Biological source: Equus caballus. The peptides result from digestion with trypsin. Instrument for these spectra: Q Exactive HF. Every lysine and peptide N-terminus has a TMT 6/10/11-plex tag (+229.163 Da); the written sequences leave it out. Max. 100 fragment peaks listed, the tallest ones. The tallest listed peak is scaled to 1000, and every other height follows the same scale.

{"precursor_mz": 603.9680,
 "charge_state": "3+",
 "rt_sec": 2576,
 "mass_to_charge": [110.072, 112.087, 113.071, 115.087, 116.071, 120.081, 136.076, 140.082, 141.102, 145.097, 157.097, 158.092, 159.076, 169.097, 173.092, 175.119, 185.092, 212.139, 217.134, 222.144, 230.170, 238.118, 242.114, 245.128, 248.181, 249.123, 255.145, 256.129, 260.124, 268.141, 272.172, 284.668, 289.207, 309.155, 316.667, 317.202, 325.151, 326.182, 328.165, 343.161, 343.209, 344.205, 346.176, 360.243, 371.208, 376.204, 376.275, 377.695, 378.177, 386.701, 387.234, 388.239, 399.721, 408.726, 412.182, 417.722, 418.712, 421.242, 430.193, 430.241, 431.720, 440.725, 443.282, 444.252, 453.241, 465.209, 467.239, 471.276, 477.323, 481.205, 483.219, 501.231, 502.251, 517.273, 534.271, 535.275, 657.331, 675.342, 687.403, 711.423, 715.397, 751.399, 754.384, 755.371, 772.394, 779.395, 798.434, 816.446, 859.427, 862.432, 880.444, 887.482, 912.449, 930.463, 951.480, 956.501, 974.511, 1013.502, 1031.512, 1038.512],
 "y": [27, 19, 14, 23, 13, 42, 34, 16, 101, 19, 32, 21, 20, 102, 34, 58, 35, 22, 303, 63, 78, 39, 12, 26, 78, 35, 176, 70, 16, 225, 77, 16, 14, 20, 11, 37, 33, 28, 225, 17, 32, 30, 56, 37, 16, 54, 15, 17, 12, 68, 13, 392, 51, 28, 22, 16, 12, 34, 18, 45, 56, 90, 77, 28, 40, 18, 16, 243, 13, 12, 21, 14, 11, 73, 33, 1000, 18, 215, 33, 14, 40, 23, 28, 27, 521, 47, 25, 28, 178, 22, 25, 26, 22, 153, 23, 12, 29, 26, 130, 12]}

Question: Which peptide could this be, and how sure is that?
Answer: SAM(+15.99)PFTASPASSSAPR (secure)

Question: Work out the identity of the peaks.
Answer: 535.275 -> b3, 772.394 -> y8, 388.239 -> b2, 217.134 -> int PF-CO, 471.276 -> b3-CH4SO, 328.165 -> int PFT-H2O, 675.342 -> y7, 859.427 -> y9, 255.145 -> y2-NH3, 930.463 -> y10, 1031.512 -> y11, 169.097 -> int PA, 141.102 -> int PA-CO, 230.170 -> cleaved tag, 272.172 -> y2, 517.273 -> y5, 256.129 -> int ASP, 386.701 -> y8 2+, 175.119 -> y1, 346.176 -> int PFT, 779.395 -> b5, 430.241 -> y4, 120.081 -> imm F, 715.397 -> b5-CH4SO, 238.118 -> int ASP-H2O, 317.202 -> b1, 360.243 -> a2, 185.092 -> int SP, 249.123 -> int FT, 173.092 -> int TA, 157.097 -> int SP-CO, 343.209 -> y3, 974.511 -> b8-CH4SO, 816.446 -> b6-CH4SO, 326.182 -> y3-NH3, 754.384 -> y8-H2O, 755.371 -> y8-NH3, 887.482 -> b7-CH4SO, 245.128 -> int PF, 1013.502 -> y11-H2O, 880.444 -> b6, 751.399 -> a5, 951.480 -> b7, 862.432 -> b6-H2O, 912.449 -> y10-H2O, 158.092 -> y1-NH3, 159.076 -> int AS, 112.087 -> imm R-NH3, 145.097 -> int TA-CO, 430.193 -> int PASSS, 657.331 -> y7-H2O, 377.695 -> y8-H2O 2+, 343.161 -> int SPAS, 260.124 -> int TAS, 289.207 -> a1, 501.231 -> int PASSSA, 242.114 -> int TAS-H2O, 1038.512 -> b8

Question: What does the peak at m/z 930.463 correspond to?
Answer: The annotation at m/z 930.463 is y10, which stands for the last 10 residues (ASPASSSAPR), charge 1+.